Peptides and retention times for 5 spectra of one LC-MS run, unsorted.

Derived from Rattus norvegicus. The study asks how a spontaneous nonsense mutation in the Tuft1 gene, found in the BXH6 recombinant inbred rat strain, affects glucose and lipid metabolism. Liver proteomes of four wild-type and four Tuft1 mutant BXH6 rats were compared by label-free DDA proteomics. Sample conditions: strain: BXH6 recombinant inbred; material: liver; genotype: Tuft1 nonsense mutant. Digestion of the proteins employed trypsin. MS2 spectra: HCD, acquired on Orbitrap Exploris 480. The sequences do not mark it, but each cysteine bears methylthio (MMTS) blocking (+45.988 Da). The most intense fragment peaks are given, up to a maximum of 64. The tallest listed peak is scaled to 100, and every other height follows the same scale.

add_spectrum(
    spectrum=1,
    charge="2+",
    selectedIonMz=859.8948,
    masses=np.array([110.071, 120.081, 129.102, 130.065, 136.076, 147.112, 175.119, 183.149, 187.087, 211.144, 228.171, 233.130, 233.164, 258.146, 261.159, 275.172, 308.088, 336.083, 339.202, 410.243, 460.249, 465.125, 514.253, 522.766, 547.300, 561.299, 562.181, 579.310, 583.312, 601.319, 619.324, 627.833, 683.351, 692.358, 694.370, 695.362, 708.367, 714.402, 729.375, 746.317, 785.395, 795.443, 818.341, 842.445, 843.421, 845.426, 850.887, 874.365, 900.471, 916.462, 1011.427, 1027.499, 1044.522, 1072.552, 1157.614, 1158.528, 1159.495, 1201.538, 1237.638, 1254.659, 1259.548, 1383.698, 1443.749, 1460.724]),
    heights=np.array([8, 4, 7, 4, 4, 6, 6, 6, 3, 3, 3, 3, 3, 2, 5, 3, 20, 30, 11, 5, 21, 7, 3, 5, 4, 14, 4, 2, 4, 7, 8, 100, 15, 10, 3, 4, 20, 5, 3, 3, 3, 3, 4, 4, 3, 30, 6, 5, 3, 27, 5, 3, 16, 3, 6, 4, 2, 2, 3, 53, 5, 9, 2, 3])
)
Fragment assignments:
110.071  H immonium
120.081  F immonium
175.119  y1
183.149  int(PL-28)
211.144  int(PL)
308.088  a2
336.083  b2
339.202  int(PLQ)
410.243  int(PLQA)
460.249  y4
465.125  b3
514.253  y9-17^2
522.766  y9^2
547.300  int(PLQAH)
561.299  y5
562.181  b4
579.310  y10^2
619.324  y11-17^2
627.833  y11^2
683.351  y12-18^2
692.358  y12^2
694.370  int(PLQAHF)
708.367  y6
785.395  y13^2
845.426  y7
850.887  precursor-18^2
874.365  b7
916.462  y8
1011.427  b8
1027.499  y9-17
1044.522  y9
1157.614  y10
1237.638  y11-17
1254.659  y11
1259.548  b10
1383.698  y12
Peptide candidates: {"CWEPLQAHFTPTSR": "firm, 99%"}
Retention time: 73.0 min

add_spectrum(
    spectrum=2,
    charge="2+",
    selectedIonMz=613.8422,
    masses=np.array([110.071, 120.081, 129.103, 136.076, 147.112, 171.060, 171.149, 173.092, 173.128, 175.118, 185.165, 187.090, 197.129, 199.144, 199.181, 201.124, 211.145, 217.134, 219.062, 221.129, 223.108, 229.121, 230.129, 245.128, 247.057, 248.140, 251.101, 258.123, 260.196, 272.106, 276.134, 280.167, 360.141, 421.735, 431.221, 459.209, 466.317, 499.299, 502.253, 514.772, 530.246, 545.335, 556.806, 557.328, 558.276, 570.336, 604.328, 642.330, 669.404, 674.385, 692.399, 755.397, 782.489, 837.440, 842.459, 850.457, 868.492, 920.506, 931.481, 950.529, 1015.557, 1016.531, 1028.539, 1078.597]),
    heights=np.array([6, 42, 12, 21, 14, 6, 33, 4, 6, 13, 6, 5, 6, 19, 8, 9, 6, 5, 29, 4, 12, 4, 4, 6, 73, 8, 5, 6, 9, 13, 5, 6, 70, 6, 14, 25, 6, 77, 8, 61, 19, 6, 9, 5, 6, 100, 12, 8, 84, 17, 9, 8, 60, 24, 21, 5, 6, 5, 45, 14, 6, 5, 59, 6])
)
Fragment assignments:
171.149  a2
175.118  y1
197.129  int(VP)
199.144  b2
219.062  int(PC-28)
247.057  int(PC)
360.141  int(PCL)
459.209  int(VPCL)
499.299  y5
514.772  y10^2
530.246  int(PCLVA)
558.276  b5
570.336  y6
669.404  y7
782.489  y8
931.481  y9
1028.539  y10
Peptide candidates: {"VVPCLVAPVAGR": "firm, 99%"}
Retention time: 86.9 min

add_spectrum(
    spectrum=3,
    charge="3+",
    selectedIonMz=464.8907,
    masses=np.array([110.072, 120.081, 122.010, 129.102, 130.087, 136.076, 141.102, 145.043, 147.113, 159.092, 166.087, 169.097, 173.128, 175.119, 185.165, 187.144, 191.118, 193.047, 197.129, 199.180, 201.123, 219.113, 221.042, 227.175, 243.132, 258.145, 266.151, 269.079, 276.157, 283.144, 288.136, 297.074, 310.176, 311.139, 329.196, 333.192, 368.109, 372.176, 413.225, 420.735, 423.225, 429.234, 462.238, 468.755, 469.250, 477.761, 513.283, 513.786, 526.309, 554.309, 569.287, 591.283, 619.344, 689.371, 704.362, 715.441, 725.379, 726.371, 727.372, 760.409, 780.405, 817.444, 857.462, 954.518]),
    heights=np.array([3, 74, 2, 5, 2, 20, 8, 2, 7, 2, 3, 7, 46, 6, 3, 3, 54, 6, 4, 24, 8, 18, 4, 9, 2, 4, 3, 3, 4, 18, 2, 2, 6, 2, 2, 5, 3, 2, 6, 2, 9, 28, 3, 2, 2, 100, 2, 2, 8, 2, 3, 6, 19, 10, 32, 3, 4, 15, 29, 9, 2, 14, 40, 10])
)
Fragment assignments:
110.072  H immonium
120.081  F immonium
136.076  Y immonium
141.102  int(AP-28)
169.097  int(AP)
175.119  y1
191.118  a2
193.047  int(CA-28)
219.113  b2
221.042  int(CA)
266.151  int(APP)
269.079  int(FC-28)
297.074  int(FC)
368.109  b3
413.225  y3
429.234  y7^2
468.755  y8-18^2
469.250  y8-17^2
477.761  y8^2
513.283  y9^2
513.786  y9^2 13C
526.309  y4
689.371  y5
760.409  y6
857.462  y7
954.518  y8
Peptide candidates: {"AFCAPPAYLTHR": "firm, 99%"}
Retention time: 67.9 min

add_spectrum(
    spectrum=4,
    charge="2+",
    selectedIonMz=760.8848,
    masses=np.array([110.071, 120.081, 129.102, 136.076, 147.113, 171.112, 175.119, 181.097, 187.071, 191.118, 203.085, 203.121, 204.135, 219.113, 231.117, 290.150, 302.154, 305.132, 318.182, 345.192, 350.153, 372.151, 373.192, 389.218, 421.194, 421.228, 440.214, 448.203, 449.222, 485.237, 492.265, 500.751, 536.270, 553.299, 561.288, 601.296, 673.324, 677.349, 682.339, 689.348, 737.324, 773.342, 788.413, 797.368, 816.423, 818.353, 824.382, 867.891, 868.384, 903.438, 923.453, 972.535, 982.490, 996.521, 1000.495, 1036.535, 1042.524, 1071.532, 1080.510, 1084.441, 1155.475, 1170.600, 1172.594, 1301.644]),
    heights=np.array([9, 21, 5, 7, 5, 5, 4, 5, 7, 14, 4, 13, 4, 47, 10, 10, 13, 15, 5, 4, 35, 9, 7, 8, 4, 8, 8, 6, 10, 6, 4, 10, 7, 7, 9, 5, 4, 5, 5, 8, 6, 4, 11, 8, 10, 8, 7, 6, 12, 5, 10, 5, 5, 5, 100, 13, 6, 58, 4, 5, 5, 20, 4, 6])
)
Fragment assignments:
129.102  y1-18
147.113  y1
187.071  b2
372.151  b4
485.237  b5
677.349  y7
824.382  y8
923.453  y9
972.535  y10-64
982.490  b10-18
1036.535  y10
Peptide candidates: {"DAANILVM(+15.99)GVESSAK": "good, 95%"}
Another precursor seems to contribute: FAMVAPDVQIEDGK/2 at m/z 760.38, with y2 204.135, b2 219.113, b3 350.153, y4 448.203, b4 449.222, y5 561.288, y6 689.348, y7 788.413, y8 903.438, y9 1000.495, y10 1071.532, y11 1170.600, y12 1301.644
Retention time: 80.0 min

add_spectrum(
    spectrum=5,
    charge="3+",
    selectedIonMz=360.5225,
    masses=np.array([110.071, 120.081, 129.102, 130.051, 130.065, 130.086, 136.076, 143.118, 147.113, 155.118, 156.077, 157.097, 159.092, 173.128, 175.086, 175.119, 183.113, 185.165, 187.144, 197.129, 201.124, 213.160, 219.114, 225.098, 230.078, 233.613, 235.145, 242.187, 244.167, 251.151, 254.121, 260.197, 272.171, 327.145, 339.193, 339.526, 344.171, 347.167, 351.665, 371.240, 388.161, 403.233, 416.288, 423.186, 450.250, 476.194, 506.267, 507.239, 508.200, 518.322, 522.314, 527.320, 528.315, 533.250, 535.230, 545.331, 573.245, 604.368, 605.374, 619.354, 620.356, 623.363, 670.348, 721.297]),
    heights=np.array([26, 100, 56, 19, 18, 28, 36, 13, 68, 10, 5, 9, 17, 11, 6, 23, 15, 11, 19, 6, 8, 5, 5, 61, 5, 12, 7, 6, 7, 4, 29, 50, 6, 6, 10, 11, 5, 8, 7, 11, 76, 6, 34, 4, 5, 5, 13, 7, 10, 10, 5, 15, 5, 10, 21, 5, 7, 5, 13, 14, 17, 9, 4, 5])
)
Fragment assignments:
110.071  H immonium
120.081  F immonium
129.102  y1-18
130.086  y1-17
136.076  Y immonium
147.113  y1
157.097  int(GV)
185.165  int(VL-28)
213.160  int(VL)
225.098  b2
242.187  y2-18
260.197  y2
388.161  b3
416.288  y4
527.320  y5-18
535.230  b4
545.331  y5
721.297  b6
Peptide candidates: {"SHYFEGVLK": "firm, 99%"}
Retention time: 44.3 min